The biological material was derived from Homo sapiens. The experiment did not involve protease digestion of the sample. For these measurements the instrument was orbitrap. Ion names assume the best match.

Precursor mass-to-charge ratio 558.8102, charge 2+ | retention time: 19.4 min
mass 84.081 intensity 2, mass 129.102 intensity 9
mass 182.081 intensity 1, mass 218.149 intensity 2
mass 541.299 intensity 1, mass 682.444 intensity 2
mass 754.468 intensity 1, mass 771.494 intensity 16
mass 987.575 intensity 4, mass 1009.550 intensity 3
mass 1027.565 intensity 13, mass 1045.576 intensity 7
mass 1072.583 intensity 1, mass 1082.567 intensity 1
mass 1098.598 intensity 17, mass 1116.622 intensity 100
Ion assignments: 84.081 = imm. K-NH3, 218.149 = y2, 754.468 = y7-NH3, 771.494 = y7, 987.575 = y9, 1009.550 = b9-H2O, 1027.565 = b9
Proposed sequence: ETDRRGALKA
Probability: 90%
Modifications: none
Theoretical neutral mass: 1115.6047 Da
Precursor error: +1.0 ppm
Matched intensity: 22%
Bonds covered: 4 of 9
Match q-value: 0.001
Protein's organism: Homo sapiens
Precursor neutral mass: 1115.606 Da